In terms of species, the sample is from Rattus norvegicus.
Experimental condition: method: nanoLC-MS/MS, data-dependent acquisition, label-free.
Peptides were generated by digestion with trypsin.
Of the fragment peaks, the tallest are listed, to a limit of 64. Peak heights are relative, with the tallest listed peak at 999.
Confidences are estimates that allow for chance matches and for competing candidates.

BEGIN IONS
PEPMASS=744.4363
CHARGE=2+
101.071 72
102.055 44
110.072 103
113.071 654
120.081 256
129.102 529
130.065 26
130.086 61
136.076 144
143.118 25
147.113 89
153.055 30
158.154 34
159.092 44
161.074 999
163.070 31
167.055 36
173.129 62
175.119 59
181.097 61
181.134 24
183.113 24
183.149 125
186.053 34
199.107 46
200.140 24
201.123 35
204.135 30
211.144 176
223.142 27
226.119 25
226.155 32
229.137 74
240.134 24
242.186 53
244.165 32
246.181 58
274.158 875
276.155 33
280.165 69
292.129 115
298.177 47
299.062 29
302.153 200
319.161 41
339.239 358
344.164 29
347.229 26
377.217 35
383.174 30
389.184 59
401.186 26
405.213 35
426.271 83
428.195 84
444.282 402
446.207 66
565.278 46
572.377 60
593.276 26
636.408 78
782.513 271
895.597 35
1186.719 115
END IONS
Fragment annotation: 120.081 [immonium F]; 129.102 [y1-H2O]; 130.086 [y1-NH3]; 147.113 [y1]; 161.074 [a1]; 173.129 [internal LS-CO]; 181.097 [internal PT-H2O]; 183.113 [internal LS-H2O]; 183.149 [internal IP-CO]; 199.107 [internal PT]; 201.123 [internal LS]; 211.144 [internal IP]; 226.155 [internal KP]; 242.186 [internal LK]; 246.181 [y2]; 274.158 [a2]; 280.165 [internal PTV-H2O]; 292.129 [internal SGF]; 298.177 [internal PTV]; 302.153 [b2]; 339.239 [internal PLK]; 347.229 [y3]; 389.184 [b3]; 405.213 [internal LSGF]; 426.271 [y4-H2O]; 428.195 [b4-H2O]; 444.282 [y4]; 446.207 [b4]; 565.278 [a5]; 572.377 [y5]; 593.276 [b5]; 636.408 [internal PLKPTV]; 782.513 [y7]; 895.597 [y8]; 1186.719 [y11]
Top candidate: [Carbamidomethyl]-MLSGFIPLKPTVK
Confidence: 70%
Precursor neutral mass: 1486.858 Da